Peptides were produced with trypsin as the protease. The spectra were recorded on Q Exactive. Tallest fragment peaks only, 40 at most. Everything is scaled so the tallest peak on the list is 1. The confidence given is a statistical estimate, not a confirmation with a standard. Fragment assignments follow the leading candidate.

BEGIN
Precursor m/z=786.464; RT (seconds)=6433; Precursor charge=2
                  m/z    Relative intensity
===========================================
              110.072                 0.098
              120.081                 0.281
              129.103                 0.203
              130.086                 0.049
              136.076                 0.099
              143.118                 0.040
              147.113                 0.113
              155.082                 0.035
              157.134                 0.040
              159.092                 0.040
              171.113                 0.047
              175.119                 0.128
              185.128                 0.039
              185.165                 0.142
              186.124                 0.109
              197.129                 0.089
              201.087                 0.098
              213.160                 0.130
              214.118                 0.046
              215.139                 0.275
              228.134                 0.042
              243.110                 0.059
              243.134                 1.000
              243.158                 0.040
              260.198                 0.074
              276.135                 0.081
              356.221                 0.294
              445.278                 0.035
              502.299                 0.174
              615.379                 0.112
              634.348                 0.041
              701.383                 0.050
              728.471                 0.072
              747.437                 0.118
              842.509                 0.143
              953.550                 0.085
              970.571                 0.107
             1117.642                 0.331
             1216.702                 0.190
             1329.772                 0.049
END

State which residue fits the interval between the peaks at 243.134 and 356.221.
The two peaks differ by 113.087; this matches leucine or isoleucine (L/I), residue mass 113.084.

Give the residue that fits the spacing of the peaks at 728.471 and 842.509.
The interval measures 114.038 and matches asparagine (N), residue mass 114.043.

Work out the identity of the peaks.
imm(F) 120.081; y1-H2O 129.103; y1-NH3 130.086; LG-CO internal 143.118; y1 147.113; AL-CO internal 157.134; LG internal 171.113; AL internal 185.128; IV-CO internal 185.165; IV internal 213.160; a2 215.139; NL internal 228.134; QN internal 243.110; b2 243.134; y2 260.198; FQ internal 276.135; b3 356.221; y4 445.278; y5 502.299; y6 615.379; y7 728.471; y8 842.509; y9-NH3 953.550; y9 970.571; y10 1117.642; y11 1216.702; y12 1329.772

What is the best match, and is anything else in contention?
IEIVFQNLLGNALK (high, 99%)

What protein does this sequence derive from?
histidine kinase (MXAN_2606, Q1D948), residues 436 to 449.

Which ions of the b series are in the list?
b2 and b3.